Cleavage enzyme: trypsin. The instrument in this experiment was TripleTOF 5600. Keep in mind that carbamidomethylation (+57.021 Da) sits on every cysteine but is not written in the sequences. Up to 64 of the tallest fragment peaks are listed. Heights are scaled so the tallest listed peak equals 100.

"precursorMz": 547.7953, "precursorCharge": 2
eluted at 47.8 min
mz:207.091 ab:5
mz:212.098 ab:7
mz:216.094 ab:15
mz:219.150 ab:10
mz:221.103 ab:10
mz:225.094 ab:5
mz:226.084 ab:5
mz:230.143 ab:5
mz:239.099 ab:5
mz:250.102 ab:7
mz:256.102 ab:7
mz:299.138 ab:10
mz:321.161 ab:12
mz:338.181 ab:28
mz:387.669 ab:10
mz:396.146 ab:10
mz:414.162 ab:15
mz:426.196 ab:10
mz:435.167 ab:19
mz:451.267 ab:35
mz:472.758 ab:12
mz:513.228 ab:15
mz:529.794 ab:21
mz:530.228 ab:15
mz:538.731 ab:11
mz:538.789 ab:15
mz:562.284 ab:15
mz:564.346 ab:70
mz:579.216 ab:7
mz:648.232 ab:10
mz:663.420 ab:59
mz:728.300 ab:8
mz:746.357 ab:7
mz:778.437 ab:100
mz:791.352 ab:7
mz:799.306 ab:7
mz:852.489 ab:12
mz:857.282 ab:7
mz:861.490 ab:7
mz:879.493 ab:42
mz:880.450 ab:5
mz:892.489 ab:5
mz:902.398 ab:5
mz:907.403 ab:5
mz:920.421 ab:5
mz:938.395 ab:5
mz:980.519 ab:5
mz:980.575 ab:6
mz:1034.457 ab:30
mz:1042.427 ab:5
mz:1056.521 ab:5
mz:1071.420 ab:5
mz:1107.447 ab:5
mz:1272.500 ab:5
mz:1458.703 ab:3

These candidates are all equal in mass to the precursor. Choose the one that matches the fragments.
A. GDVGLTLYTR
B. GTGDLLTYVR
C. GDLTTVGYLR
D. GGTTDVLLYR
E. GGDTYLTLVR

Option: D; peptide: GGTTDVLLYR.

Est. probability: 0.99
Annotated peaks:
mz,ion
216.094,b3
299.138,b4-H2O
321.161,y2-NH3
338.181,y2
414.162,b5-H2O
451.267,y3
513.228,b6-H2O
538.789,prec-H2O 2+
564.346,y4
663.420,y5
778.437,y6
861.490,y7-H2O
879.493,y7